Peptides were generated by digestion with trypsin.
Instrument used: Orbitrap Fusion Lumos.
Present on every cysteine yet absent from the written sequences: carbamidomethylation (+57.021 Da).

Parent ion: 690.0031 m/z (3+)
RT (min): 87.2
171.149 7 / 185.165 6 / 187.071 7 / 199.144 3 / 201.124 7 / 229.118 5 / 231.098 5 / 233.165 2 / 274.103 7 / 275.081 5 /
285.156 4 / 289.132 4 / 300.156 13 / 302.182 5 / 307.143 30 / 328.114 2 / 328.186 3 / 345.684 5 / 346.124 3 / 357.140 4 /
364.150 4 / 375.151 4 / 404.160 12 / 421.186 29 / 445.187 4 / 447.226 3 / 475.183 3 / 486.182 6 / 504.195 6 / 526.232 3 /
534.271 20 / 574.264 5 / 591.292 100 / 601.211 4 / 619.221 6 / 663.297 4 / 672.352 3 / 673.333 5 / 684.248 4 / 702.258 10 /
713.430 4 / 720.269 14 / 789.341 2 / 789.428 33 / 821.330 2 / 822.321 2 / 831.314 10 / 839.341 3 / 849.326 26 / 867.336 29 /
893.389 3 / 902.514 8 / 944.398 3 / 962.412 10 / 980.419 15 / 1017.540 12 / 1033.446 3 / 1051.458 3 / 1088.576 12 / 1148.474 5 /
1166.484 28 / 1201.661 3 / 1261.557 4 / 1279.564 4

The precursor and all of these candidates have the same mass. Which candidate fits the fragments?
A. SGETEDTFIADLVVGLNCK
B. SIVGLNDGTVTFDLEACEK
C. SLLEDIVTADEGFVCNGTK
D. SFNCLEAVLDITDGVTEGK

The answer is A, SGETEDTFIADLVVGLNCK.

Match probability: 0.99
Annotation: 171.15 VV-CO internal; 187.07 GE internal; 199.14 VV internal; 201.12 DL-CO internal; 229.12 DL internal; 231.10 ET internal; 274.10 b3; 275.08 NC internal; 285.16 GLN internal; 289.13 y2-H2O; 300.16 IAD internal; 307.14 y2; 328.11 TED-H2O internal; 328.19 DLV internal; 345.68 y6++; 346.12 TED internal; 357.14 b4-H2O; 364.15 DTF internal; 375.15 b4; 404.16 y3-NH3; 421.19 y3; 445.19 GLNC internal; 447.23 FIAD internal; 486.18 b5-H2O; 504.20 b5; 534.27 y4; 574.26 y5-NH3; 591.29 y5; 601.21 b6-H2O; 619.22 b6; 673.33 y6-NH3; 702.26 b7-H2O; 720.27 b7; 789.43 y7; 839.34 a8; 849.33 b8-H2O; 867.34 b8; 902.51 y8; 962.41 b9-H2O; 980.42 b9; 1017.54 y9; 1033.45 b10-H2O; 1051.46 b10; 1088.58 y10; 1148.47 b11-H2O; 1166.48 b11; 1201.66 y11; 1261.56 b12-H2O; 1279.56 b12